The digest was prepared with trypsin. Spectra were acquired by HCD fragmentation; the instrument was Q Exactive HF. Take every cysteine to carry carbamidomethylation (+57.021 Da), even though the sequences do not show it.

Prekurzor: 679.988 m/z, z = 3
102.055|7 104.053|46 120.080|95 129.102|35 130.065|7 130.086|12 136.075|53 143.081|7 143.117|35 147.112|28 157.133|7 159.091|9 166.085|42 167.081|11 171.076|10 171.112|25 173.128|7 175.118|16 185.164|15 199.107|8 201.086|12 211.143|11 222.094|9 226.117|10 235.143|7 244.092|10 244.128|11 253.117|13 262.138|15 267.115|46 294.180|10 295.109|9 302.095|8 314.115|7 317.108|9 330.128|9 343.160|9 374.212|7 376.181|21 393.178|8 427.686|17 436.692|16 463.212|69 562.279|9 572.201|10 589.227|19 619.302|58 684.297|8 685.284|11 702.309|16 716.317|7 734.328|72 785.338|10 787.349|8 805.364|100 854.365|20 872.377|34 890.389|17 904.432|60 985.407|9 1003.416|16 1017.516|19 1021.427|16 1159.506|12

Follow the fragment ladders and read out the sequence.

The precursor at m/z 679.988 with charge 3+ has a neutral mass of 2036.942 Da.

The y series is read from the C-terminus and starts from water plus a proton (19.018):
y1 147.112: +128.094 = K
y2 262.138: +115.026 = D
y3 376.181: +114.043 = N
y4 463.212: +87.031 = S
y5 562.279: +99.067 = V
y6 619.302: +57.023 = G
y7 734.328: +115.026 = D
y8 805.364: +71.036 = A
y9 904.432: +99.068 = V
y10 1017.516: +113.084 = L/I
Delta mass, final y ion to intact peptide (MH+): 1020.43 = a gap (residues unknown)

Reading from the N-terminal end, the b series starts at a proton (1.007):
b(n) 589.227: +588.220 = a gap (residues unknown)
b(n) 702.309: +113.082 = L/I
b(n) 890.389: +188.080 = a gap that fits G + M, or S + T (order open)
b(n) 1021.427: +131.038 = M

Result: [588.220]L[188.080]MLVADGVSNDK, incomplete where a mass is shown. L = Leu or Ile.

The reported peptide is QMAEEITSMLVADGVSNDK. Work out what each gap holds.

QMAEE weighs 588.221, for the gap of 588.220.
TS weighs 188.080, for the gap of 188.080.
Whole peptide: calculated 2036.939 Da, measured 2036.942.

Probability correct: 99%
Matched peaks: y8 = 805.364, y7 = 734.328, y4 = 463.212, y9 = 904.432, y6 = 619.302, imm. M = 104.053, internal-VA-CO = 143.117, y1-H2O = 129.102, b8-H2O = 872.377, y1 = 147.112, internal-VA = 171.112, y3 = 376.181, y10 = 1017.516, b5 = 589.227, b8 = 890.389, b9 = 1021.427, b6 = 702.309, b9-H2O = 1003.416, y2 = 262.138, internal-AE = 201.086, y1-NH3 = 130.086, y2-H2O = 244.128, b6-NH3 = 685.284, internal-ADG = 244.092, b5-NH3 = 572.201, b7-H2O = 785.338, internal-VADG = 343.160, y5 = 562.279, internal-AEE = 330.128, internal-SND = 317.108, y8-H2O = 787.349, b6-H2O = 684.297, y7-H2O = 716.317, b3-NH3 = 314.115, imm. E = 102.055